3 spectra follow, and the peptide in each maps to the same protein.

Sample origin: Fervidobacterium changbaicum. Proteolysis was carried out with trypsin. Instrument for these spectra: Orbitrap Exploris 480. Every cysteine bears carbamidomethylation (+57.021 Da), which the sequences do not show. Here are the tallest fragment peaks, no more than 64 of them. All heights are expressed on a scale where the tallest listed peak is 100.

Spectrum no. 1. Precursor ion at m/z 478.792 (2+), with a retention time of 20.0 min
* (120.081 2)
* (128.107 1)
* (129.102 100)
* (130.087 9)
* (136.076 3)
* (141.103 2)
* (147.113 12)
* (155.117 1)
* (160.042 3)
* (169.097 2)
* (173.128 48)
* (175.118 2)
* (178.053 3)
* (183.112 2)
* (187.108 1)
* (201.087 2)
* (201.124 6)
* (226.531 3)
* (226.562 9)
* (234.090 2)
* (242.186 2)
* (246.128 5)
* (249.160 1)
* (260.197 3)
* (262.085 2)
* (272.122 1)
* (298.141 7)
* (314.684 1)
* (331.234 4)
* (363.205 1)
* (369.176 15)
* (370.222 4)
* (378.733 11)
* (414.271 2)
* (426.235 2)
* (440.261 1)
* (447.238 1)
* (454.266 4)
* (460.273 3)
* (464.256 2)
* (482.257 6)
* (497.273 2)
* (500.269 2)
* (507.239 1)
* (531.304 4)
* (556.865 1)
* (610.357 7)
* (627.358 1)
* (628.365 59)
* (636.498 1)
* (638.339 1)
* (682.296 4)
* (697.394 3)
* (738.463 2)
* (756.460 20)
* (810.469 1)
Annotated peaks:
147.11: y1
260.20: y2
331.23: y3
460.27: y4
531.30: y5
628.37: y6
314.68: y6^2+
756.46: y7
378.73: y7^2+
201.12: b2
249.16: b5^2+
697.39: b7
810.47: b8
129.10: y1-H2O
130.09: y1-NH3
242.19: y2-H2O
610.36: y6-H2O
370.22: y7-NH3^2+
183.11: b2-H2O
173.13: a2
141.10: int(PA-CO)
169.10: int(PA)
201.09: int(AE)
272.12: int(AEA)
298.14: int(PAE)
369.18: int(PAEA)
426.24: int(KPAE)
482.26: int(PAEAL)
First choice: SIKPAEALK
Confidence in the match: firm, 99%

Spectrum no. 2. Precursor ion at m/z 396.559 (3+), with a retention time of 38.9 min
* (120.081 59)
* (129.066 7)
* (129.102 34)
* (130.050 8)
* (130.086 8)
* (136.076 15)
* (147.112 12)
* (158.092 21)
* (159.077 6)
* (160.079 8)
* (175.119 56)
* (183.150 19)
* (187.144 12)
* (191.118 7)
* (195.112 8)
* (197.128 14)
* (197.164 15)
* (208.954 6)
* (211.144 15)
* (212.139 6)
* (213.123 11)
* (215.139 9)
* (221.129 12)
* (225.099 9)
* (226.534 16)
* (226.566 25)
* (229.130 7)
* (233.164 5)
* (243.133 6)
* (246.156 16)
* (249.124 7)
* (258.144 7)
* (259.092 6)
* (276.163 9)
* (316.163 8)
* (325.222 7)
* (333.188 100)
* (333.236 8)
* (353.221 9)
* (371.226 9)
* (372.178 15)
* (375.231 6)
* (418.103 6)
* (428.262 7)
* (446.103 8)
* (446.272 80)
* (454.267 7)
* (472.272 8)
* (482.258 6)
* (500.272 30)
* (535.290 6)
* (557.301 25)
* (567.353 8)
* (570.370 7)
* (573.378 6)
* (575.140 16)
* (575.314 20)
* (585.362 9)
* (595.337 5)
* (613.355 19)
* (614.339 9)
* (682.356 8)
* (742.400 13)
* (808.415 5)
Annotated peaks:
175.12: y1
246.16: y2
333.19: y3
446.27: y4
575.31: y5
371.23: b3
500.27: b4
613.36: b5
742.40: b6
158.09: y1-NH3
229.13: y2-NH3
316.16: y3-NH3
428.26: y4-H2O
557.30: y5-H2O
353.22: b3-H2O
482.26: b4-H2O
585.36: a5
159.08: int(SA)
215.14: int(IE-CO)
243.13: int(IE)
259.09: int(EE)
372.18: int(IEE)
First choice: KIEELELSAR
Confidence in the match: firm, 99%

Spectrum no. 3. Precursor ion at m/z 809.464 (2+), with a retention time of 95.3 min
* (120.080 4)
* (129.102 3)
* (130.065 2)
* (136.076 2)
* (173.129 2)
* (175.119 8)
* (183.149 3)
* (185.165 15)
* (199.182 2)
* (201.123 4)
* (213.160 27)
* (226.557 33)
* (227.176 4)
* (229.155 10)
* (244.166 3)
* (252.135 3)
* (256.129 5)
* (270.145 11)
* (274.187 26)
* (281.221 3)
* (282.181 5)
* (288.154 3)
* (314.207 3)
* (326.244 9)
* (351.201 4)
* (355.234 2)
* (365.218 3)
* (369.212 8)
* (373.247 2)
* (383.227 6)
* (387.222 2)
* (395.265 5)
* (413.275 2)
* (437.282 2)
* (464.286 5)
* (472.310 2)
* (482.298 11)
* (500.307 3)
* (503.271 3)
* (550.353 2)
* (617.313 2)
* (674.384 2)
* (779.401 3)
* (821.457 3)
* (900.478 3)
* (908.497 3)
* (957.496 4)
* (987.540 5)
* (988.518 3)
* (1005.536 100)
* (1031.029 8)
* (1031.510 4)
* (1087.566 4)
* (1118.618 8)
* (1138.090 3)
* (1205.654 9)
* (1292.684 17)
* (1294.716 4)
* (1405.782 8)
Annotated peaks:
175.12: y1
274.19: y2
674.38: y6
821.46: y7
1005.54: y9
503.27: y9^2+
1118.62: y10
1205.65: y11
1292.68: y12
213.16: b2
326.24: b3
413.28: b4
500.31: b5
988.52: y9-NH3
395.27: b4-H2O
482.30: b5-H2O
185.17: a2
472.31: a5
173.13: int(LS-CO)
199.18: int(LL-CO)
201.12: int(LS)
227.18: int(LL)
270.15: int(LSS-H2O)
288.15: int(LSS)
314.21: int(LLS)
120.08: imm. F
First choice: VLLSSIPSFAITDVR
Confidence in the match: firm, 99%

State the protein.
DNA-directed RNA polymerase subunit alpha (rpoA, A0ABX5QRN4).

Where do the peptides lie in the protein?
VLLSSIPSFAITDVR (45-59), SIKPAEALK (208-216), KIEELELSAR (264-273).

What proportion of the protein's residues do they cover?
Coverage by residue: 34 of 328 (10%).